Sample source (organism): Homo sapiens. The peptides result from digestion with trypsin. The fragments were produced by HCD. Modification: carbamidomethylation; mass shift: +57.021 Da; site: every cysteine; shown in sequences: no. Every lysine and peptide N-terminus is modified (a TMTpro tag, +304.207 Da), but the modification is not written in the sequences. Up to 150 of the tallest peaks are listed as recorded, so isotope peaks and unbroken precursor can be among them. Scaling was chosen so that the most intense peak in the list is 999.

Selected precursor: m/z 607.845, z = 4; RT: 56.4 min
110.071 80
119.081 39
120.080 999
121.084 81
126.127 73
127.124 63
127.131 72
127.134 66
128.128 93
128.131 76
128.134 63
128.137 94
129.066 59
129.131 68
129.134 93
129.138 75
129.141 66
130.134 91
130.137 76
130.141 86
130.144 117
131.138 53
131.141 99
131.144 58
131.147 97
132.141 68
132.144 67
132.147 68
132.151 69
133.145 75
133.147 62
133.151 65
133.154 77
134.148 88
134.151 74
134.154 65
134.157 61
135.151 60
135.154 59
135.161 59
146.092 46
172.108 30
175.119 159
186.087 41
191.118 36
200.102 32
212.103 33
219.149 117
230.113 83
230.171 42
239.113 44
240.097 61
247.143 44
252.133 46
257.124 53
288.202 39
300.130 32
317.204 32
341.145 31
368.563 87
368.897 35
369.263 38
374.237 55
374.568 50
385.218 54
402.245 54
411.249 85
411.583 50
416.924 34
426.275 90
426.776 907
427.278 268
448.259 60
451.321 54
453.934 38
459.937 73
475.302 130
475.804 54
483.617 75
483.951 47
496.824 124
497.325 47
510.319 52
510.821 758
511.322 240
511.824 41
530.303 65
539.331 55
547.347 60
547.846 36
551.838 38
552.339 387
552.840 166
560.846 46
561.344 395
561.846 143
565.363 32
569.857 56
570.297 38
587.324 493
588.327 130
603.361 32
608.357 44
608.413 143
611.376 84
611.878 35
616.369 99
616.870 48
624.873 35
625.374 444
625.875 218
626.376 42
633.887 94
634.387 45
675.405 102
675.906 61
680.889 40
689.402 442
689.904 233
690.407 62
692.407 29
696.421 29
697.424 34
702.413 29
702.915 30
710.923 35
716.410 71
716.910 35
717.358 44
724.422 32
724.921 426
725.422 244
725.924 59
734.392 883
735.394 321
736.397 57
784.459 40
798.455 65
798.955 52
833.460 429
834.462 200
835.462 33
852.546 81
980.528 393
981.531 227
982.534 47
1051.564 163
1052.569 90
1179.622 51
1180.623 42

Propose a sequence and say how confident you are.
KDPATQQAFVFGQNLR
ID confidence: 0.99

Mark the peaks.
mz,ion
120.08,immonium F
426.78,b2^2+
734.39,y6
510.82,b4^2+
587.32,y5
625.37,b6^2+
689.40,b7^2+
833.46,y7
724.92,b8^2+
561.34,b5^2+
980.53,y8
552.34,b5-H2O^2+
735.39,y6 isotope
427.28,b2^2+ isotope
725.42,b8^2+ isotope
511.32,b4^2+ isotope
689.90,b7^2+ isotope
981.53,y8 isotope
625.88,b6^2+ isotope
834.46,y7 isotope
552.84,b5-H2O^2+ isotope
1051.56,y9
175.12,y1
561.85,b5^2+ isotope
588.33,y5 isotope
475.30,b3^2+
130.14,tag reporter
219.15,internal FV-CO
131.14,tag reporter
616.37,b6-H2O^2+
131.15,tag reporter
128.14,tag reporter
128.13,tag reporter
129.13,tag reporter
130.13,tag reporter
1052.57,y9 isotope
134.15,tag reporter
130.14,tag reporter
230.11,internal TQ
121.08,immonium F isotope
852.55,b2
133.15,tag reporter
130.14,tag reporter
128.13,tag reporter
133.15,tag reporter
129.14,tag reporter
134.15,tag reporter
126.13,tag reporter
127.13,tag reporter
716.41,b8-NH3^2+
132.15,tag reporter
129.13,tag reporter
132.14,tag reporter
132.15,tag reporter
132.14,tag reporter
129.14,tag reporter
127.13,tag reporter
134.15,tag reporter
530.30,y4
798.46,b9^2+
133.15,tag reporter
127.12,tag reporter
128.13,tag reporter
690.41,b7^2+ 2nd isotope
133.15,tag reporter
134.16,tag reporter
135.15,tag reporter
135.15,tag reporter
135.16,tag reporter
725.92,b8^2+ 2nd isotope
131.14,tag reporter
736.40,y6 2nd isotope
385.22,y3-NH3
475.80,b3^2+ isotope
402.25,y3
131.14,tag reporter
257.12,internal QQ
798.96,b9^2+ isotope
1179.62,y10
616.87,b6-H2O^2+ isotope
982.53,y8 2nd isotope
717.36,y6-NH3
247.14,internal FV
1180.62,y10 isotope
626.38,b6^2+ 2nd isotope
511.82,b4^2+ 2nd isotope
186.09,internal GQ
680.89,b7-NH3^2+
288.20,y2
369.26,b1^2+
570.30,y5-NH3
716.91,b8-NH3^2+ isotope
835.46,y7 2nd isotope
212.10,internal TQ-H2O
200.10,internal QA
300.13,internal GQN
172.11,internal QA-CO

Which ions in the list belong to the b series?
b1, b2, b3, b4, b5, b6, b7, b8 and b9.

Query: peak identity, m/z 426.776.
The ion b2^2+ gives the peak at m/z 426.776; it corresponds to the first 2 residues (KD), charge 2+.